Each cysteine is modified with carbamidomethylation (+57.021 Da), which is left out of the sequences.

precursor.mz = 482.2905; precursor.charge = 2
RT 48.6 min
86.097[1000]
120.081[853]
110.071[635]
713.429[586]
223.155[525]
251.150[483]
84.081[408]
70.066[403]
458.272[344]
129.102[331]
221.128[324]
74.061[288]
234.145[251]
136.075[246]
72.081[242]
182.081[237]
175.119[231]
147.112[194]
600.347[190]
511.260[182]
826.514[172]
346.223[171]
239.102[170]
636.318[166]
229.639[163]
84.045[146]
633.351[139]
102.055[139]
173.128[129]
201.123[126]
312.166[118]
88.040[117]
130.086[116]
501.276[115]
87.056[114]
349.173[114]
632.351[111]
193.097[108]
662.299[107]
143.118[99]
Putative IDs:
- HLLVATPGR (high, 99%)
Modified residues: none | Chemical formula: C43H74N14O11 | Monoisotopic mass: 962.5661 Da | Error: +0.3 ppm | Bond coverage: 5 of 8 | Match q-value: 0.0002 | Specificity: one end was not made by the enzyme | Residues whose order the peaks leave open: A5-G8
Peak assignments: 175.119 [y1], 501.276 [y5], 600.347 [y6], 713.429 [y7], 826.514 [y8], 251.150 [b2], 312.166 [y3-17], 346.223 [b3-18], 223.155 [a2], 70.066 [P immonium], 72.081 [V immonium], 74.061 [T immonium], 86.097 [L/I immonium], 110.071 [H immonium]

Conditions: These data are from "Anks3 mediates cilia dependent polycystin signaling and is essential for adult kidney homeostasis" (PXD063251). The sample material stems from Mus musculus. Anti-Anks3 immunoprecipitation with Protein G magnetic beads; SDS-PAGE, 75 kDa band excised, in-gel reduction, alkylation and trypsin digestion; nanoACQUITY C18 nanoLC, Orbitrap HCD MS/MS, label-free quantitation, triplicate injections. Recorded for this sample: strain: Pkd1 flox/flox; Pax8rtTA; TetOCre; material: primary kidney cell culture; extract: anti-Anks3 immunoprecipitate, 75 kDa gel band. Proteolysis was carried out with trypsin. MS/MS acquired on Q Exactive Plus.